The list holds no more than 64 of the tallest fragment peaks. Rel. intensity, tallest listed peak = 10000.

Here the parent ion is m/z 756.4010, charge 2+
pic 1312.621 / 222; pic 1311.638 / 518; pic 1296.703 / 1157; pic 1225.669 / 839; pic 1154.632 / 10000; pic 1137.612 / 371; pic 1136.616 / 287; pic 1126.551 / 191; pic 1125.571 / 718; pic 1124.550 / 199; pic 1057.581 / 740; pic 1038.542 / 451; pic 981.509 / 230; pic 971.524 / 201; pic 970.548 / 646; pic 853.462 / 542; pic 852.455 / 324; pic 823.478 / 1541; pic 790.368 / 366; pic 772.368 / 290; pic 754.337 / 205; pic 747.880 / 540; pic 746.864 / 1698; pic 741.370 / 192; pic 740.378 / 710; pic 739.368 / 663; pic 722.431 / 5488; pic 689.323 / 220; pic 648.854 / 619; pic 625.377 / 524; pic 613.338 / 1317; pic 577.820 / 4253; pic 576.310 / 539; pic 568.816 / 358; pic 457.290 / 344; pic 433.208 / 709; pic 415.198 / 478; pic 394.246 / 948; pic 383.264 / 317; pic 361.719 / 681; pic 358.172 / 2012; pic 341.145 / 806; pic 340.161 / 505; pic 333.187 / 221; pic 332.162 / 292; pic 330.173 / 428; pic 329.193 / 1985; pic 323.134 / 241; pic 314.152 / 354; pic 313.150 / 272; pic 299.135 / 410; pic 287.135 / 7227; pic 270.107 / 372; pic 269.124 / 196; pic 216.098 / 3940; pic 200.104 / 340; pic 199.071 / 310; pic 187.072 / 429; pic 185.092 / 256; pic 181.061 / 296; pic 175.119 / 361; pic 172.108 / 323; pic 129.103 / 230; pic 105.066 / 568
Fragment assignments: y1 (175.119), y3 (329.193), y4 (457.290), y6 (625.377), y7 (722.431), y7^2+ (361.719), y8 (823.478), y9 (970.548), y10 (1057.581), y11 (1154.632), y11^2+ (577.820), y12 (1225.669), y12^2+ (613.338), y13 (1296.703), y13^2+ (648.854), b2 (216.098), b3 (287.135), b4 (358.172), b7 (689.323), b8 (790.368), y11-H2O (1136.616), y11-NH3 (1137.612), y11-H2O^2+ (568.816), b2-NH3 (199.071), b3-H2O (269.124), b3-NH3 (270.107), b4-H2O (340.161), b4-NH3 (341.145), b8-H2O (772.368), QA-CO internal (172.108), PS internal (185.092), QA internal (200.104), PSF-H2O internal (314.152), PSF internal (332.162), PPAK internal (394.246), PSFT internal (433.208)
Ranking:
#1 SQAAPSFTPPAKPGR (0.99)
Mods: none
Elemental formula: C67H106N20O20
Calculated monoisotopic mass: 1510.7892 Da
Precursor mass error: -1.2 ppm
Bonds covered: 11 of 14
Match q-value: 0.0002

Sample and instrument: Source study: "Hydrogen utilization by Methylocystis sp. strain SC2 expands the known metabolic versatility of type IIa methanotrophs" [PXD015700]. The biological source of the sample is Methylocystis hydrogenophila. Enzyme used for proteolysis: trypsin. MS/MS acquired on Q Exactive.